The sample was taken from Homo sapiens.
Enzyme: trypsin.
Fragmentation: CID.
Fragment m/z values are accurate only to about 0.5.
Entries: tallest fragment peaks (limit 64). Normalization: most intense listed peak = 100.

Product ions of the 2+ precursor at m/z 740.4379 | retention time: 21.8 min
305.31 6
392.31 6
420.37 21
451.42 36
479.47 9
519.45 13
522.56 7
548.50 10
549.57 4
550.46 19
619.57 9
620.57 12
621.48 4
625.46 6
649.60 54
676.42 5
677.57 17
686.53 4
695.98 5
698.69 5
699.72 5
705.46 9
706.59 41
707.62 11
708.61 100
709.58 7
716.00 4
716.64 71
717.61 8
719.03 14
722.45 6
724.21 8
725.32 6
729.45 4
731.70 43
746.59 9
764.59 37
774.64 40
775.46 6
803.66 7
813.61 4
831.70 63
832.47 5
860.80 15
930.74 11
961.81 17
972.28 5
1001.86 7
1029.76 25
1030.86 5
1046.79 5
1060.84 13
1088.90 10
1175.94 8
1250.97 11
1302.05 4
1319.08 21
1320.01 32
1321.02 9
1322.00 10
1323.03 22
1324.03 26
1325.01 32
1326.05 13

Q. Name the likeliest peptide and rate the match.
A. [TMTpro]-SSAVGPPEK[TMTpro]
Conf.: 0.95
Close rivals: -

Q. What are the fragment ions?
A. 677.57 y3; 774.64 y4; 831.70 y5; 930.74 y6; 1088.90 y8; 392.31 b1; 479.47 b2; 550.46 b3; 649.60 b4; 706.59 b5; 803.66 b6; 1029.76 b8; 813.61 y5-H2O; 522.56 a3; 451.42 a2 or y1; 731.70 precursor-H2O++; 707.62 b5 13C; 775.46 y4 13C; 1030.86 b8 13C

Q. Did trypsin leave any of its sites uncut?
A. Zero.

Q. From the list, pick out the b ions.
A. b1, b2, b3, b4, b5, b6 and b8.

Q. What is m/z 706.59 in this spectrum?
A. m/z 706.59 is identified as b5, representing the first 5 residues (SSAVG), charge 1+.